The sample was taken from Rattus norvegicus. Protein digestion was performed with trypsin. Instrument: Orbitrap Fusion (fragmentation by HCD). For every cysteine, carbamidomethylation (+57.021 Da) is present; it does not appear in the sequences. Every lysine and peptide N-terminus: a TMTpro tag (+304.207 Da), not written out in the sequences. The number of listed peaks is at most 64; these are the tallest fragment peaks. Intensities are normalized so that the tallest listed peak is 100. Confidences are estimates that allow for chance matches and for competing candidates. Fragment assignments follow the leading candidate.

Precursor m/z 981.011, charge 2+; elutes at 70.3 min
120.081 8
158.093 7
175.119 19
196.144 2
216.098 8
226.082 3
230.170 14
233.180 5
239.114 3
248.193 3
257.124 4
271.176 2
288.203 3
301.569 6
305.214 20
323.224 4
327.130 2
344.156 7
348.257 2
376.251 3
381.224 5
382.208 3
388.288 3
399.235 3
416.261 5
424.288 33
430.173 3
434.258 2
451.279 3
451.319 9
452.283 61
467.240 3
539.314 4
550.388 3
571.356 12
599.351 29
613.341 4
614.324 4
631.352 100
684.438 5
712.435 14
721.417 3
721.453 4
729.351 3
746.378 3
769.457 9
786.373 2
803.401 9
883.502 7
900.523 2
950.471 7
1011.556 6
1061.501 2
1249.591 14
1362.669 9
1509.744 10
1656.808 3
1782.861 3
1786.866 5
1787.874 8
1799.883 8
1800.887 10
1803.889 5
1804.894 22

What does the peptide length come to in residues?
A total of 14 residues.

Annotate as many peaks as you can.
mz,ion
120.081,immonium F
158.093,y1-NH3
175.119,y1
216.098,SQ internal
257.124,QQ internal
271.176,y2-NH3
288.203,y2
305.214,tag ion
344.156,SQQ internal
399.235,y3-NH3
416.261,y3
424.288,a1
452.283,b1
571.356,a2
599.351,b2
613.341,y5-H2O
614.324,y5-NH3
631.352,y5
684.438,a3
712.435,b3
729.351,y6-NH3
746.378,y6
769.457,b4
786.373,y7-NH3
803.401,y7
883.502,b5
950.471,y8
1011.556,b6
1061.501,y9-NH3
1249.591,y11
1362.669,y12
1509.744,y13
1656.808,b12-NH3

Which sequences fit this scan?
FFLGNQFGDSQQLR
Confidence: firm, 99%

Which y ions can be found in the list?
y1, y2, y3, y5, y6, y7, y8, y11, y12 and y13.

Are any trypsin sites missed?
No missed sites.